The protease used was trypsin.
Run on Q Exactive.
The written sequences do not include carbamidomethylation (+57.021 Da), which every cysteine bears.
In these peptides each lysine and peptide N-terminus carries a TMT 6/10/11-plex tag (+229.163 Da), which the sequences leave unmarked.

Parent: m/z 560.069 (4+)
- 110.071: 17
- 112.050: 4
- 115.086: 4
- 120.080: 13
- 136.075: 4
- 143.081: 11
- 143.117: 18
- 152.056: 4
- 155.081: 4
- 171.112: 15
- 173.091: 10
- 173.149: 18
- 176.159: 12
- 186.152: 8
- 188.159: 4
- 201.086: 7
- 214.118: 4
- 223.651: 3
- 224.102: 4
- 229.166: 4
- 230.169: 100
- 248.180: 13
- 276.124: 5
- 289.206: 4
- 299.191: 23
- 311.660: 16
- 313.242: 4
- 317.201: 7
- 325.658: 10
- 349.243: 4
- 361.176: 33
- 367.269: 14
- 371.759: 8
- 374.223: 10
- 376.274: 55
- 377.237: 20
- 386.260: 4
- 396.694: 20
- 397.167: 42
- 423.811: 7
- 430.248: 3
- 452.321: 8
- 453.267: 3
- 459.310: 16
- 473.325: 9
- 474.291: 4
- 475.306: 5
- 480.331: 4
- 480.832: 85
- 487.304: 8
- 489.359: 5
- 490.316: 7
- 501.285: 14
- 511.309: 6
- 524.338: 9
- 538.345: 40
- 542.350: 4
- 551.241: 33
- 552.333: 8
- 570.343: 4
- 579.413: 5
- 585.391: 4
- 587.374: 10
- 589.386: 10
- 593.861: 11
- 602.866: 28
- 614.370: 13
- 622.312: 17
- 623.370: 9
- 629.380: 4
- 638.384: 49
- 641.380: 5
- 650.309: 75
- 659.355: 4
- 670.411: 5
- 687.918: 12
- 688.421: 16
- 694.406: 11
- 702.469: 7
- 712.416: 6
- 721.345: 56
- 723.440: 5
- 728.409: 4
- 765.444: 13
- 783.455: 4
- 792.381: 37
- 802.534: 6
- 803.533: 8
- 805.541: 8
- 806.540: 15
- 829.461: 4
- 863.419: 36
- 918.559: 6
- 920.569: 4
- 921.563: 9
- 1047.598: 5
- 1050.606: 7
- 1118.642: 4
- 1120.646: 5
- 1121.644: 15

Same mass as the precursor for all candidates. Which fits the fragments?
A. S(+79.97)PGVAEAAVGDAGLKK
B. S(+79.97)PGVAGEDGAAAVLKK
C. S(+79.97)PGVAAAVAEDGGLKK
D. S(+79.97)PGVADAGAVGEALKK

Candidate C, S(+79.97)PGVAAAVAEDGGLKK. Matched fragment ions of the b and y series: 9 for A, 9 for B, 17 for C and 8 for D.

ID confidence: 0.99
Peak assignments:
internal AA-CO 115.09
internal AA 143.08
internal VA-CO 143.12
internal PG 155.08
internal VA 171.11
internal AE-CO 173.09
internal AE 201.09
internal AAA 214.12
cleaved tag 230.17
y2 2+ 367.27
y1 376.27
b1 397.17
y3 2+ 423.81
y4 2+ 452.32
b3-H3PO4 453.27
y5 2+ 480.83
y6 2+ 538.35
b3 551.24
b4-H3PO4 552.33
internal GGLK 585.39
y7-H2O 2+ 593.86
y7 2+ 602.87
y15 3+ 614.37
a4 622.31
b5-H3PO4 623.37
y8-H2O 2+ 629.38
y8 2+ 638.38
b4 650.31
y9 2+ 687.92
y9 2+ isotope 688.42
b6-H3PO4 694.41
b5 721.35
y10 2+ 723.44
b7-H3PO4 765.44
b6 792.38
b7 863.42